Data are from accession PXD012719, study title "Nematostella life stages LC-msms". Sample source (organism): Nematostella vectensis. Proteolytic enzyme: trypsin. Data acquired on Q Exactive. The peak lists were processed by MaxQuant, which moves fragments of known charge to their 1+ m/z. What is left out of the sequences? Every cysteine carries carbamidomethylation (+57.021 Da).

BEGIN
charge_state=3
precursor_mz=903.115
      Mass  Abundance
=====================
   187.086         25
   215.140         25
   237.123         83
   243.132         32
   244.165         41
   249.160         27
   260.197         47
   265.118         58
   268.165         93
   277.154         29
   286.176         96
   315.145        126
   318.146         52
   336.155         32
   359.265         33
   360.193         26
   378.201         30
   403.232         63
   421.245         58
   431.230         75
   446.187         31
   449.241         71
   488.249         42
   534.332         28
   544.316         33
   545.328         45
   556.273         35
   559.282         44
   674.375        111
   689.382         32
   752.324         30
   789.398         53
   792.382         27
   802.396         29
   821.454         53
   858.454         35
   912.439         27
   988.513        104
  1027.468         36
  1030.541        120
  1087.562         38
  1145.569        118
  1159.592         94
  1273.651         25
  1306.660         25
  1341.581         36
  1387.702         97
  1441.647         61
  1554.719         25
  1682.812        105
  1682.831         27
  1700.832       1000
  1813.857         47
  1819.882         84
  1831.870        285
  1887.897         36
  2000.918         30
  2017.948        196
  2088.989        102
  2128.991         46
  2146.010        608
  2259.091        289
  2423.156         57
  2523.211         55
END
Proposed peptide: LATYLGAWMPTDNKDGALDEGEVIK
Estimated probability: 99%
Alternatives: none found
Modified residues: none
Chemical formula: C120H187N29O40S
Calculated mass: 2706.3211 Da
Backbone bonds with an ion: 18 of 24
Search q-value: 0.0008
Protein: Glycoside hydrolase family 5 domain-containing protein (NEMVEDRAFT_v1g243050, A7S5R9)
Observed mass: 2706.323 Da
Stretches of unproven order: L1-A2, T11-D12, G16-L18, G21-E22, I24-K25
Assigned peaks: y16 = 1700.832 | y20 = 2146.010 | y21 = 2259.091 | y17 = 1831.870 | y18 = 2017.948 | int. GAW = 315.145 | y10 = 1030.541 | y11 = 1145.569 | y6 = 674.375 | y19 = 2088.989 | y13 = 1387.702 | b3 = 286.176 | b3-H2O = 268.165 | int. TY-CO = 237.123 | b4-H2O = 431.230 | b4 = 449.241 | int. TY = 265.118 | a4 = 421.245 | y23 = 2523.211 | y7 = 789.398 | int. ATY-H2O = 318.146 | y2 = 260.197 | y17-H2O = 1813.857 | y20-NH3 = 2128.991 | y5 = 545.328 | b8-H2O = 858.454 | int. PTDNK = 556.273 | y3 = 359.265 | b5-H2O = 544.316 | int. ATY = 336.155 | int. GAWM = 446.187 | y18-NH3 = 2000.918 | int. TYL = 378.201 | int. YL = 277.154 | y15++ = 802.396 | y16-H2O = 1682.831 | int. YL-CO = 249.160 | int. TYL-H2O = 360.193 | y12 = 1273.651